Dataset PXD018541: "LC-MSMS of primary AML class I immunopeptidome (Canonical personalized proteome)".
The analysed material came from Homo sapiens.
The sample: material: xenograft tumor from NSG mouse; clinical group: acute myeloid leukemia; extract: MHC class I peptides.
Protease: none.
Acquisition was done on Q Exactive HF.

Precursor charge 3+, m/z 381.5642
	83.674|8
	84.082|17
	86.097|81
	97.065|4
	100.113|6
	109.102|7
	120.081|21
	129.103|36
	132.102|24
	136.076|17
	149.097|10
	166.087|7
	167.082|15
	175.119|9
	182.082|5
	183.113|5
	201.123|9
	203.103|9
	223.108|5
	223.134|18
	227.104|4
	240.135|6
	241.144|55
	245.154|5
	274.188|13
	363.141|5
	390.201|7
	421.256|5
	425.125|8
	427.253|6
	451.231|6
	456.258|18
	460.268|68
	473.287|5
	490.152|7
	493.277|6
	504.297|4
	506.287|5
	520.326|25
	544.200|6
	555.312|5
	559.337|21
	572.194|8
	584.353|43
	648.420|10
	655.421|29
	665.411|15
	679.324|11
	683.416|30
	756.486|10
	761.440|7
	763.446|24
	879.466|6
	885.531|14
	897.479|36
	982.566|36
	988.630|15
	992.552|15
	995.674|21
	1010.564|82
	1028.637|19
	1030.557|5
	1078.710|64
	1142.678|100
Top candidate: GRIEKVWVR 99%
Mods: none; Chemical formula: C52H87N17O12; Intensity explained: 35%; Bonds covered: 5 of 8; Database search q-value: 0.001; From protein: Protein polybromo-1 (PBRM1, Q86U86); Precursor neutral mass: 1141.671 Da; Stretches of unproven order: G1-E4
Matched peaks: y1 +R = 175.119 | y2 +V = 274.188 | y3 +W = 460.268 | y4 +V = 559.337 | b4 = 456.258 | b5 +K = 584.353 | b6 +V = 683.416 | b6-H2O = 665.411 | p = 1142.678 | Imm-K-NH3 = 84.082 | Imm-L/I = 86.097